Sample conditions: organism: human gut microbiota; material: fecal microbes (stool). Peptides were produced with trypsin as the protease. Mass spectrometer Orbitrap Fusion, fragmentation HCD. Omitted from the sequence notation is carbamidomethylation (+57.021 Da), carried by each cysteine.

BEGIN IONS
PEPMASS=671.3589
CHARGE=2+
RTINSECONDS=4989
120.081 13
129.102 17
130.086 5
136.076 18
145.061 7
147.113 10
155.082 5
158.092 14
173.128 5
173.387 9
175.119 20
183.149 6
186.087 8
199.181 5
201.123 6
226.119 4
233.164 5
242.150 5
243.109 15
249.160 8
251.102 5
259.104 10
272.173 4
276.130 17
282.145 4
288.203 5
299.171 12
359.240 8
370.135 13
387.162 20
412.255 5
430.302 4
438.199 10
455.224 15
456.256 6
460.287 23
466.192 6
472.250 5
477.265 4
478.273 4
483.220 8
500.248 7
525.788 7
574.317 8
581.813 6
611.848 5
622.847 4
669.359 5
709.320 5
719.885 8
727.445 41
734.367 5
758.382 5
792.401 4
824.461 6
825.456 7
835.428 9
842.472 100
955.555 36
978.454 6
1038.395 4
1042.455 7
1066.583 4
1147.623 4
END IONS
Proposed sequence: SGNQLDGPITALR
Match confidence: confident, 99%
Mods: none; Precursor mass error: -1.2 ppm; Intensity explained: 53%; Bond coverage: 9 of 12; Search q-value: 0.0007; Precursor neutral mass: 1340.703 Da
Fragment matches: y8+ 842.472 | y7+ 727.445 | y9+ 955.555 | y4+ 460.287 | y1+ 175.119 | b4+ 387.162 | int NQ 243.109 | y1-NH3+ 158.092 | b4-NH3+ 370.135 | b3+ 259.104 | b5-NH3+ 483.220 | y3+ 359.240 | b2+ 145.061 | b5+ 500.248 | y8-H2O+ 824.461 | y2+ 288.203 | a5+ 472.250 | int QL 242.150 | int GP 155.082 | y10-NH3+ 1066.583